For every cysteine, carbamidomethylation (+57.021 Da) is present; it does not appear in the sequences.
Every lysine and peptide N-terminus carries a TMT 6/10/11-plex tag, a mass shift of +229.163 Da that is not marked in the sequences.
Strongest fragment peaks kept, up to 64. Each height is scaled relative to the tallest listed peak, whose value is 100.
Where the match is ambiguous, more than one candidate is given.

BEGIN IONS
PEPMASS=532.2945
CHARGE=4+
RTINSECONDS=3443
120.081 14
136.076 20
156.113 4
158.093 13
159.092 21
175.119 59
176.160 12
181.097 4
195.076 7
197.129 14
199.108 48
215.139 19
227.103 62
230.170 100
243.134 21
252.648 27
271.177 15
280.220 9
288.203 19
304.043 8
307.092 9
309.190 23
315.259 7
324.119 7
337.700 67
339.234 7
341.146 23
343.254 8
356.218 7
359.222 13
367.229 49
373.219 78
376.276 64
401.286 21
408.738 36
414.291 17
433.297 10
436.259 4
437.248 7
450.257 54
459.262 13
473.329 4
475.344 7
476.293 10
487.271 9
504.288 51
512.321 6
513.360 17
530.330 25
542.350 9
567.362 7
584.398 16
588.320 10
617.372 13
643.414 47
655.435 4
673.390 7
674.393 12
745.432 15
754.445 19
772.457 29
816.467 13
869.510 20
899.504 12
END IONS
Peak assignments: y1 at 175.119 | y2 at 288.203 | y3 at 401.286 | y4 at 530.330 | y5 at 643.414 | y6 at 772.457 | y7 at 869.510 | b1 at 367.229 | b2 at 504.288 | b2(2+) at 252.648 | b3 at 617.372 | b3(2+) at 309.190 | b4 at 674.393 | b4(2+) at 337.700 | b5 at 745.432 | b5(2+) at 373.219 | b6 at 816.467 | b6(2+) at 408.738 | b7(2+) at 459.262 | y1-NH3 at 158.093 | y2-NH3 at 271.177 | y4-H2O at 512.321 | y6-H2O at 754.445 | b7-H2O at 899.504 | b7-H2O(2+) at 450.257 | a1 at 339.234 | a2 at 476.293 | internal TP-H2O at 181.097 | internal TP at 199.108 | internal EI-CO at 215.139 | internal PE at 227.103 | internal EI at 243.134 | internal PEN at 341.146 | internal IEL at 356.218 | tag ion at 230.170
Top candidate: HHLGAATPENPEIELLR, confident, 99%
Modifications: only the fixed ones
Calculated monoisotopic mass: 2125.1483 Da
Error: +0.3 ppm
Share of listed intensity explained: 75%
Bond coverage: 14 of 16
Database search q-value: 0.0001
Taxon: Mus musculus
Residues whose order the peaks leave open: P8-N10

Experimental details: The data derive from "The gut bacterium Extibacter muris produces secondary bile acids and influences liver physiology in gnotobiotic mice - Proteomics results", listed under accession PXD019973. Sample from Mus musculus. The sample: material: liver. Enzyme: trypsin. Instrument for these spectra: Q Exactive HF.